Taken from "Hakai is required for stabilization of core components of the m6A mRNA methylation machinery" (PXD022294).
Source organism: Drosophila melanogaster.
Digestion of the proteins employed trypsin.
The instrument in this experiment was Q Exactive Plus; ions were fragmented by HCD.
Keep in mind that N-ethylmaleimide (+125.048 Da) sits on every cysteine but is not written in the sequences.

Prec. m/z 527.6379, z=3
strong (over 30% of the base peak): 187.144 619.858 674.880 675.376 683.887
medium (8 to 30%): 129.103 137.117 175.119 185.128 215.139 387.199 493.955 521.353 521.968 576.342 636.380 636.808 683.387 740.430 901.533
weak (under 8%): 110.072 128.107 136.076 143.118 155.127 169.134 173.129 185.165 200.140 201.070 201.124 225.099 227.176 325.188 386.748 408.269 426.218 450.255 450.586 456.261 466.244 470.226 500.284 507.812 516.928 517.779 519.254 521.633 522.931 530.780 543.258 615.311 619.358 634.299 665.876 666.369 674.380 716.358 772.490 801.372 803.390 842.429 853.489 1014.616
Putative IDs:
1. TLQSHIEK(+8)DISK(+8)R(+10) | confident, 99%
Mods: a heavy SILAC label on K8, a heavy SILAC label on K12 and a heavy SILAC label on R13
Formula: C48[13C]18H115N13[15N]8O22
Error: +1.7 ppm
Bonds covered: 11 of 12
Protein match: CDK5RAP3 protein homolog (CG30291, Q95SK3)
Protein's organism: Drosophila melanogaster
Measured neutral mass: 1579.892 Da
Peak assignments: y_1 (185.128), y_3 (408.269), y_4 (521.353), y_5 (636.380), y_6 (772.490), y_6^2 (386.748), y_7 (901.533), y_8 (1014.616), y_8^2 (507.812), y_9^2 (576.342), y_10^2 (619.858), y_11^2 (683.887), y_11^3 (456.261), y_12^2 (740.430), y_12^3 (493.955), b_2 (215.139), b_9^2 (530.780), y_5-NH3 (619.358), y_11-H2O^2 (674.880), y_11-NH3^2 (675.376), b_3-H2O (325.188), a_2 (187.144), precursor-H2O^3 (521.633), precursor-NH3^3 (521.968), int IS-CO (173.129), int IS (201.124), int SH (225.099), int LQSH (466.244), immonium H (110.072)